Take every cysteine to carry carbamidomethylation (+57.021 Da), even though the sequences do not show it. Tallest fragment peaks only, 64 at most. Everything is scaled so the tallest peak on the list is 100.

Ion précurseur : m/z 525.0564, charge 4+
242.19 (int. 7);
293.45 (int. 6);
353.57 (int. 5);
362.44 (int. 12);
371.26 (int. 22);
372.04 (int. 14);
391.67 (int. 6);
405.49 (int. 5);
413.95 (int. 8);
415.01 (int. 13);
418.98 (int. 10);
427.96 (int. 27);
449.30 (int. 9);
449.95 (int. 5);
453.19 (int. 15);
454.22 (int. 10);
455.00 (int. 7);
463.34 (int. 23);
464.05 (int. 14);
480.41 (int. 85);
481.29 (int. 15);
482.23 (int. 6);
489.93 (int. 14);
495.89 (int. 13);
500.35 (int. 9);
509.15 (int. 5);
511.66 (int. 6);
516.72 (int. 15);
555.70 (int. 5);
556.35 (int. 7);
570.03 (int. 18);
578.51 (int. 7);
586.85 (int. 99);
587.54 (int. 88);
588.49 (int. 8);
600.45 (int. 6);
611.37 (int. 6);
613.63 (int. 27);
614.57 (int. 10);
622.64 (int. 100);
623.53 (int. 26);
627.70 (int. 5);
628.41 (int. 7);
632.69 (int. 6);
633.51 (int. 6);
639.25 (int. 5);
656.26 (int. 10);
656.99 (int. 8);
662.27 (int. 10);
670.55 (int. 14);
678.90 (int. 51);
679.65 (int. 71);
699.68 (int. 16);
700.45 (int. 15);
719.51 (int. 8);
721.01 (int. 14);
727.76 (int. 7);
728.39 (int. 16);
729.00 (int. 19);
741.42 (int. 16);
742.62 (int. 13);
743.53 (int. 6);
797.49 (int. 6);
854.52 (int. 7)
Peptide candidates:
1) LKEELQLANVMEVPRVTK, probability 99%
Modifications: none
Formula: C92H161N25O28S
Monoisotopic mass: 2096.1664 Da
Share of listed intensity explained: 47%
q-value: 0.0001
Observed mass: 2096.196 Da
Stretches of unproven order: L1-K2, N9-V10, P14-K18
Peak annotations: 242.19 -> b(2); 371.26 -> b(3); 415.01 -> y(7)²⁺; 427.96 -> b(7)²⁺; 453.19 -> y(12)³⁺; 463.34 -> b(8)²⁺; 480.41 -> y(8)²⁺; 495.89 -> y(13)³⁺; 500.35 -> b(4); 570.03 -> b(10)²⁺; 586.85 -> y(10)²⁺; 600.45 -> y(5); 622.64 -> y(11)²⁺; 678.90 -> y(12)²⁺; 699.68 -> y(6); 741.42 -> b(6); 854.52 -> b(7)

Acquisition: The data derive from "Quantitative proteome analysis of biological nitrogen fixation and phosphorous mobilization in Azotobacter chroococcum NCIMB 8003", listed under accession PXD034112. Experimental condition: organism: Azotobacter chroococcum; strain: NCIMB 8003; material: cells. Proteolysis: trypsin. Run on Orbitrap Fusion, fragmented with CID. MS2 resolution: low (0.5 m/z tolerance).